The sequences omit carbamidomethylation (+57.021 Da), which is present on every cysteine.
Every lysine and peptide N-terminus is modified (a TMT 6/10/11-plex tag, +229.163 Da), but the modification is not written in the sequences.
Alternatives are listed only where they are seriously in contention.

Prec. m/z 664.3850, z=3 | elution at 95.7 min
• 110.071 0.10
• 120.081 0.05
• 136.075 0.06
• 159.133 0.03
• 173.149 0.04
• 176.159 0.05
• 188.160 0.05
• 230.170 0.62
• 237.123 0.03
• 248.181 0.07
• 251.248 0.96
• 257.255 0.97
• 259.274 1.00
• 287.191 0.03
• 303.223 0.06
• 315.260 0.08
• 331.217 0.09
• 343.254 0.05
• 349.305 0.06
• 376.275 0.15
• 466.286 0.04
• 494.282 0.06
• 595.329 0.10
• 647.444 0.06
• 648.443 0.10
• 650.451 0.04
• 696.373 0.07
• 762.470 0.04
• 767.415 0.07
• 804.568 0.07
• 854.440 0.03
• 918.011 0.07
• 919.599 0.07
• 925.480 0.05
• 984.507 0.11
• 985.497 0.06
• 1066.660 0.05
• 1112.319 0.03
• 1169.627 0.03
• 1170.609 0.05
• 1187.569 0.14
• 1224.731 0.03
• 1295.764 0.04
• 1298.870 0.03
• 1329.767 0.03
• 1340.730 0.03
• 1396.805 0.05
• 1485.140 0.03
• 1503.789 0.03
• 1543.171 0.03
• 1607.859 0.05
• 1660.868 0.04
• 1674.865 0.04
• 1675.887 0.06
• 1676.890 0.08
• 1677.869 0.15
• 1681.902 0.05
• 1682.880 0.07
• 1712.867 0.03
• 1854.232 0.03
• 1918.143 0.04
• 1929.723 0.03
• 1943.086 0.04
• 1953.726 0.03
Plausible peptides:
1. TYTTASAFDAKK, 99%
Modifications: only the fixed ones
Formula: C82[13C]12H150N17[15N]3O26
Theoretical neutral mass: 1990.1344 Da
Mass error: -0.6 ppm
Explained intensity: 27%
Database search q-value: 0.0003
Organism: Mytilus galloprovincialis
Order taken from the database: A10-K11
Fragment assignments:
120.081  immonium F
136.075  immonium Y
230.170  whole tag
303.223  a1
331.217  b1
376.275  y1
466.286  a2
494.282  b2
595.329  b3
696.373  b4
767.415  b5
804.568  y3
854.440  b6
919.599  y4
925.480  b7
1066.660  y5
1187.569  b9
1224.731  y7
1295.764  y8
1396.805  y9

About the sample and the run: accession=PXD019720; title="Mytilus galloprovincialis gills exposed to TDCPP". The analysed material came from Mytilus galloprovincialis. Recorded for this sample: run type: fraction series; material: gills; mixed conditions: control, solvent control (acetone) and TDCPP 10 µg/L at 7 and 28 days; extract: high pH reversed-phase peptide fraction; fraction: fraction 6. For digestion, trypsin was used. Note that the instrument was LTQ Orbitrap Elite.